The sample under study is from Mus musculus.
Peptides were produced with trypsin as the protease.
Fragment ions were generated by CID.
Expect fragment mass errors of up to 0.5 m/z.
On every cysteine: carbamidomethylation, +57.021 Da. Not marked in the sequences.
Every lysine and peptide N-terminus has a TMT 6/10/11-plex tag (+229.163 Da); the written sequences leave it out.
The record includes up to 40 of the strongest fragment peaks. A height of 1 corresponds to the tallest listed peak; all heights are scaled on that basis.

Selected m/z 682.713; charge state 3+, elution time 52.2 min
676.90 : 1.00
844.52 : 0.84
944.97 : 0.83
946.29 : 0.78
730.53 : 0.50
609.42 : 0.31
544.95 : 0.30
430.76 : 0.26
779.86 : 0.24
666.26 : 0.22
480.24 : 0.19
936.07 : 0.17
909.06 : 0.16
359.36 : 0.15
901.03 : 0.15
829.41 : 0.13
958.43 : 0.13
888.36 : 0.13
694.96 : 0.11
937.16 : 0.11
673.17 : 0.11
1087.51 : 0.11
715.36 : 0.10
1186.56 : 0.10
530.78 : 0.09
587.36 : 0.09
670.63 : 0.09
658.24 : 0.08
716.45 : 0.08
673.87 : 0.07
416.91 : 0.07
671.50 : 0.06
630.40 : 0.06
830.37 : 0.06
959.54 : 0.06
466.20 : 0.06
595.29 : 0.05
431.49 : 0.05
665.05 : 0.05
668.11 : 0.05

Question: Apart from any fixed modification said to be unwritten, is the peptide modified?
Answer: No modification to report.

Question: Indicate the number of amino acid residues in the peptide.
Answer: 15 residues.

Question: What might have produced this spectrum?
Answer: GKSEVEENGAVEIAR
Match probability: 0.99

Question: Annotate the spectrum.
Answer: 359.36 y3 | 430.76 b4 2+ | 480.24 b5 2+ or y9 2+ | 544.95 b6 2+ | 587.36 y5 | 609.42 b7 2+ | 666.26 b8 2+ | 676.90 parent-H2O 3+ | 694.96 b9 2+ | 715.36 y7 | 730.53 b10 2+ | 779.86 b11 2+ | 829.41 y8 | 830.37 y8 isotope | 844.52 b12 2+ | 901.03 b13 2+ | 958.43 y9 | 1087.51 y10 | 1186.56 y11

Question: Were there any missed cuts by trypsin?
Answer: 1, located after K2.